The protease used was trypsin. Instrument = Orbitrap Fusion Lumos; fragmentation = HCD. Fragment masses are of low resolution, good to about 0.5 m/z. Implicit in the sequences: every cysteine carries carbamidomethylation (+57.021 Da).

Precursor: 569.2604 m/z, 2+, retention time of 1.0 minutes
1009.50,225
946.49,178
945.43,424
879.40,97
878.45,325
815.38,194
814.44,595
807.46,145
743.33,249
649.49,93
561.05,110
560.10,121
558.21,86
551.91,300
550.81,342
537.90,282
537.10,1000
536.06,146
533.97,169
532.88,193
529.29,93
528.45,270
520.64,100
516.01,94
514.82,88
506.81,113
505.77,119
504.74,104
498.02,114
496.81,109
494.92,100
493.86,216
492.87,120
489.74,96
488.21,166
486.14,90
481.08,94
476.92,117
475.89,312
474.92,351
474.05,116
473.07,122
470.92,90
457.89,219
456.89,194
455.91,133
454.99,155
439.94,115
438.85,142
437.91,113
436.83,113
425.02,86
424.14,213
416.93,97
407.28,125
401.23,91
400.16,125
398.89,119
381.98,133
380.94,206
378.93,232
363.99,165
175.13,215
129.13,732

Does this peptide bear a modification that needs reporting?
Yes. To report: oxidation on M6.

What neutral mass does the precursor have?
It comes to 1136.506 Da, via (m/z − 1.00728) × 2.

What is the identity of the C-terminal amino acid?
Arginine, symbol R.

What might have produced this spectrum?
KMAGQM[+15.9949]GNER [near certain]

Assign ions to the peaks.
[(175.13, "y1"), (474.92, "y4"), (807.46, "y7"), (878.45, "y8"), (1009.50, "y9"), (945.43, "b9-H2O"), (879.40, "y8 M+1"), (946.49, "b9-H2O M+1")]

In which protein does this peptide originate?
Large ribosomal subunit protein uL3 (rplC, P60440), residues 160 to 169.

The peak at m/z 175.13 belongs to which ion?
m/z: 175.13 | Ion: y1 | Description: the last residue (R), charge 1+

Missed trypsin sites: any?
Yes: after K1 (1 in all).